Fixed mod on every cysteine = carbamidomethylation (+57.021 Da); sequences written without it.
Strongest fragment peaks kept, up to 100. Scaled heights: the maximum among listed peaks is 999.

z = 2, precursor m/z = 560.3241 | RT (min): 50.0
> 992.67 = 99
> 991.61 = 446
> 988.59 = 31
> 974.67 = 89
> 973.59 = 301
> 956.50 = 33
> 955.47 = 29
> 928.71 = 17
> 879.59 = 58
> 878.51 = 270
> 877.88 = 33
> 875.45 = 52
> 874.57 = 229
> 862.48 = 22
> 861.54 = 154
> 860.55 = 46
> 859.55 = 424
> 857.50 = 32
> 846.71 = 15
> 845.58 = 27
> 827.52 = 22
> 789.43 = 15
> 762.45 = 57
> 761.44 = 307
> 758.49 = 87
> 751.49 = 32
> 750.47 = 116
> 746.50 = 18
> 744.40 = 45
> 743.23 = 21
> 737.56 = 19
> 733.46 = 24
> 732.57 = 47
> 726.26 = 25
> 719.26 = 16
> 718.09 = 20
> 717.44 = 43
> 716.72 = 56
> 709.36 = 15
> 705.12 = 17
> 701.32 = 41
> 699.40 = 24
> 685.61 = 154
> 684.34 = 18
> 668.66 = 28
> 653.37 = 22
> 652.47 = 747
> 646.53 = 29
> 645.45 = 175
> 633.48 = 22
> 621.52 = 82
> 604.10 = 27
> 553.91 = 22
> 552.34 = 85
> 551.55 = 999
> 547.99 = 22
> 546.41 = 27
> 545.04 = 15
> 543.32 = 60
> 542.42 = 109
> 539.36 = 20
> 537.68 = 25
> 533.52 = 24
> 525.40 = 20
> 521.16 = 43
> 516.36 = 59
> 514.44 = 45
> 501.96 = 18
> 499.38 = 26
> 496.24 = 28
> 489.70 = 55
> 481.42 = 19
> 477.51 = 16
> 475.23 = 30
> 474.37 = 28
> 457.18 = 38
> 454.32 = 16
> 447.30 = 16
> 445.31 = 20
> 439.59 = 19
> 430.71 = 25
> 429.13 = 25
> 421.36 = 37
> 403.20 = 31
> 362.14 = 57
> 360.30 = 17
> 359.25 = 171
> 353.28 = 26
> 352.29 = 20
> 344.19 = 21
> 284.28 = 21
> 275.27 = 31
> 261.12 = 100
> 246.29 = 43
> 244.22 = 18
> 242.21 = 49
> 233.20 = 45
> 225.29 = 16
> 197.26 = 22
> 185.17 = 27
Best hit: KLQEFDIVK (0.99)
PTMs: none
Formula: C52H86N12O15
Calculated mass: 1118.6336 Da
Explained intensity: 51%
Backbone bonds with an ion: 8 of 8
Protein match: HTH-type transcriptional regulator (NWMN_2511, A0A0H3KAS2)
Measured neutral mass: 1118.634 Da
Order not shown by the fragments: none
Annotated peaks: y2 at 246.29, y3 at 359.25, y4 at 474.37, y5 at 621.52, y6 at 750.47, y7 at 878.51, y8 at 991.61, b2 at 242.21, b4 at 499.38, b6 at 761.44, b7 at 874.57, b8 at 973.59, y7-NH3 at 861.54, b3-NH3 at 353.28, b6-NH3 at 744.40, b7-NH3 at 857.50, b8-NH3 at 956.50, p-H2O++ at 551.55, y3 iso1 at 360.30, y6 iso1 at 751.49, b6 iso1 at 762.45, y7-NH3 iso1 at 862.48, b7 iso1 at 875.45, y7 iso1 at 879.59, b8 iso1 at 974.67, y8 iso1 at 992.67

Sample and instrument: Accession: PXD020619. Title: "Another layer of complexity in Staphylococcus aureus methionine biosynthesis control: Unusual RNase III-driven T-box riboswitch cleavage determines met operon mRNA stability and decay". The sample originates from Staphylococcus aureus subsp. aureus str. Newman. Conditions of this sample: strain: Newman; material: cells; medium: chemically defined medium without methionine; treatment: methionine addition after methionine deprivation; dose: 10 mM methionine; time: 240 min after methionine addition; method: Orbitrap Elite, label-free. The digest was prepared with trypsin. Precursors were fragmented using CID. The fragment scans are low resolution (about ±0.5 m/z).